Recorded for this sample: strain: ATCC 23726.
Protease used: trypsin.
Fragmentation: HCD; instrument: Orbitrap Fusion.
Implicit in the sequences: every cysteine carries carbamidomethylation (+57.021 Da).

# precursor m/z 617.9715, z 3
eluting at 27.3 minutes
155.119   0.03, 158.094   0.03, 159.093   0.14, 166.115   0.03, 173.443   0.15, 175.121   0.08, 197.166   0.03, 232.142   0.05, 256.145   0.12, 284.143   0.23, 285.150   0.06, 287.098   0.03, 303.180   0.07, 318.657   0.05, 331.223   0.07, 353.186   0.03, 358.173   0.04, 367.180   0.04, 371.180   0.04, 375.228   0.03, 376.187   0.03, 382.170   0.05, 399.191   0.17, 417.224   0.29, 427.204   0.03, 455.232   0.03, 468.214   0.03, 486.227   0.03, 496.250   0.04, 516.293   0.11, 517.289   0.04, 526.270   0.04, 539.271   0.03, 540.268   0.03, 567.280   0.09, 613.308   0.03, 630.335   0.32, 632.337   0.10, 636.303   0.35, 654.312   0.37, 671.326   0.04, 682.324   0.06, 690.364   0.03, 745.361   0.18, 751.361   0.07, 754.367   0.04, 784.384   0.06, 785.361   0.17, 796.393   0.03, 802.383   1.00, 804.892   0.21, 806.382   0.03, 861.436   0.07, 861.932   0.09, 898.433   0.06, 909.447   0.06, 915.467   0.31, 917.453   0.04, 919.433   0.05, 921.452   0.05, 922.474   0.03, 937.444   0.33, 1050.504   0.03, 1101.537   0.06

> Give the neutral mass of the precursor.
1850.893 Da, where the mass equals 3 times (m/z − 1.00728).

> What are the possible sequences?
[Delta:H(2)C(2)]-KEDPASPWLGDNVNAGR
Confidence in the match: highly likely, 90%
Alternative assignments: n/a

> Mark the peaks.
802.383 [y8] | 654.312 [b6] | 636.303 [b6-H2O] | 937.444 [b8] | 630.335 [y6] | 915.467 [y9] | 417.224 [y4] | 284.143 [b5++] | 745.361 [y7] | 399.191 [b3] | 785.361 [y8-NH3] | 159.093 [imm(W)] | 516.293 [y5] | 567.280 [b5] | 175.121 [y1] | 751.361 [b7] | 303.180 [y3] | 784.384 [y8-H2O] | 909.447 [a8] | 1101.537 [y10] | 898.433 [y9-NH3] | 318.657 [b6-H2O++] | 919.433 [b8-H2O] | 232.142 [y2] | 496.250 [b4] | 367.180 [b7-H2O++] | 376.187 [b7++] | 613.308 [y6-NH3] | 353.186 [internal PASP] | 155.119 [b1] | 287.098 [internal GDN] | 158.094 [y1-NH3]

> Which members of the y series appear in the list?
y1, y2, y3, y4, y5, y6, y7, y8, y9 and y10.